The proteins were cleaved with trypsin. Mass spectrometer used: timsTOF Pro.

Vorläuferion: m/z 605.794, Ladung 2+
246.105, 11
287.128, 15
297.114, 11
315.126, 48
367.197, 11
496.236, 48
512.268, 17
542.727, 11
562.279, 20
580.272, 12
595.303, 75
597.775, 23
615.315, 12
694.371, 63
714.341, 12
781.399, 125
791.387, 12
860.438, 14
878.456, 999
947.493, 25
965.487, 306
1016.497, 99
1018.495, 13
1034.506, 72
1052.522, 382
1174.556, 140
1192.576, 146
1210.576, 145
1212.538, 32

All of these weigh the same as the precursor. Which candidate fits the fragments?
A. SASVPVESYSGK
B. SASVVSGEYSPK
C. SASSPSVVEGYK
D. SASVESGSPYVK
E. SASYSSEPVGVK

C. Matched fragment ions of the b and y series: 4 for A, 4 for B, 10 for C, 4 for D and 4 for E.

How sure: almost certain
What each peak is:
367.197	y3
496.236	y4
595.303	y5
694.371	y6
781.399	y7
878.456	y8
965.487	y9
1052.522	y10
562.279	y11²⁺
246.105	b3
860.438	y8-H2O
1034.506	y10-H2O
315.126	b4-H2O
512.268	int(PSVVE)